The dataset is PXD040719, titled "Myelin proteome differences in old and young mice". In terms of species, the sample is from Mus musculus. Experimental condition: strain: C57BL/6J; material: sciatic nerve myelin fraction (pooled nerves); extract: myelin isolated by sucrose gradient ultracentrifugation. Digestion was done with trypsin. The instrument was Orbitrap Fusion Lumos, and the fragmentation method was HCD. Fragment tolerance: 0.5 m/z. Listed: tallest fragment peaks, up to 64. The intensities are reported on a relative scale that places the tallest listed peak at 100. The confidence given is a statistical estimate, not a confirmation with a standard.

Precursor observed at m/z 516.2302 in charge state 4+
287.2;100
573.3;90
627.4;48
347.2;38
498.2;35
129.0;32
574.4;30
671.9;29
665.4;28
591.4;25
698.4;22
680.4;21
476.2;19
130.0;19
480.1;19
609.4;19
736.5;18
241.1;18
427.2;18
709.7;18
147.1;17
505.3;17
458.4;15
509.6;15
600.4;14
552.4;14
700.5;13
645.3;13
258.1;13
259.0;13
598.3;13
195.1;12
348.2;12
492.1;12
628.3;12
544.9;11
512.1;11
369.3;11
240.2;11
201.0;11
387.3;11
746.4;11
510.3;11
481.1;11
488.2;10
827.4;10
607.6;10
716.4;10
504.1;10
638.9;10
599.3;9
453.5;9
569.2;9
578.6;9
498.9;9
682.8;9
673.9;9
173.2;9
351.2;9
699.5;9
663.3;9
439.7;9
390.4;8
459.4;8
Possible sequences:
#1 EEKEEAEEKEEEPEAEK (0.99)
Mods: none | Monoisotopic mass: 2060.8910 Da | Error: +0.4 ppm | Source protein: Neurofilament medium polypeptide (Nefm, P08553) | Species: Mus musculus | Measured neutral mass: 2060.892 Da
Assignments: 129.0 = y1-H2O; 147.1 = y1; 241.1 = b2-H2O; 287.2 = y5 2+; 347.2 = y3; 387.3 = b3; 476.2 = y4; 498.2 = b4-H2O; 544.9 = y9 2+; 573.3 = y5; 574.4 = y5 13C; 609.4 = y10 2+; 645.3 = b5; 673.9 = y11 2+; 716.4 = b6